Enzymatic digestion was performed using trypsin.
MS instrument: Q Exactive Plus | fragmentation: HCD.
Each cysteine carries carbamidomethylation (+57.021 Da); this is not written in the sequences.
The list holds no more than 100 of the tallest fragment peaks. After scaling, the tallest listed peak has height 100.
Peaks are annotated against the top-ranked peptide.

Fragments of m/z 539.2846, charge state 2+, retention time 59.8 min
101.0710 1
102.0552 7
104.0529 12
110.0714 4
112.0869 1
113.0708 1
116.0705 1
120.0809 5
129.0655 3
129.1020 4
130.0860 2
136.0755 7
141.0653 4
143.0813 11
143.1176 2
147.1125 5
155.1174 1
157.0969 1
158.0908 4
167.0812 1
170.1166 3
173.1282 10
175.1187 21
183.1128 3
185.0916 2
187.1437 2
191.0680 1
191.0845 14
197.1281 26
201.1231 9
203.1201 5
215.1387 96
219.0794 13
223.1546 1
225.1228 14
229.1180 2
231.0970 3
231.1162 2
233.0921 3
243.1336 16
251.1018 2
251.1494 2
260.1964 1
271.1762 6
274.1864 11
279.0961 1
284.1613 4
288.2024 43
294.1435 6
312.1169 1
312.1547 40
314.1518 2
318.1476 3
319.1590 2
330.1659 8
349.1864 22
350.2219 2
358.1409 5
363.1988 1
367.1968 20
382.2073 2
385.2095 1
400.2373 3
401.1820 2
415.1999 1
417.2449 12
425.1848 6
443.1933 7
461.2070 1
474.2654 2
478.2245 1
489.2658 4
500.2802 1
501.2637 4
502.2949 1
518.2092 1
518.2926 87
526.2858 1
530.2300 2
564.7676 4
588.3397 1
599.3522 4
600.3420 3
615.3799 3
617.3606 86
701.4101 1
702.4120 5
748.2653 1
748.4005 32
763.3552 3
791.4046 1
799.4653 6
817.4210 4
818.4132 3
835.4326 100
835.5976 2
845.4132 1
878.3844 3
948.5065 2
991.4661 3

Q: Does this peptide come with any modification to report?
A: The answer is no.

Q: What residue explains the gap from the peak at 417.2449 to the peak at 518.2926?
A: The spacing of 101.0477 matches threonine (T), whose residue mass is 101.0477.

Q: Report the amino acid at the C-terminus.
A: R = arginine.

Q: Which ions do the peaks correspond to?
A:
  175.1187 y1
  288.2024 y2
  417.2449 y3
  518.2926 y4
  617.3606 y5
  748.4005 y6
  835.4326 y7
  243.1336 b2
  330.1659 b3
  461.2070 b4
  158.0908 y1-NH3
  271.1762 y2-NH3
  500.2802 y4-H2O
  501.2637 y4-NH3
  599.3522 y5-H2O
  817.4210 y7-H2O
  818.4132 y7-NH3
  225.1228 b2-H2O
  312.1547 b3-H2O
  443.1933 b4-H2O
  102.0552 a1
  215.1387 a2
  173.1282 int(LS-CO)
  183.1128 int(LS-H2O)
  191.0845 int(SM-CO)
  201.1231 int(LS)
  203.1201 int(MV-CO)
  219.0794 int(SM)
  231.0970 int(TE)
  231.1162 int(MV)
  318.1476 int(SMV)
  104.0529 immonium M
  112.0869 immonium R-NH3

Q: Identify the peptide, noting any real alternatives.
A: ELSMVTELR (prob. 0.99)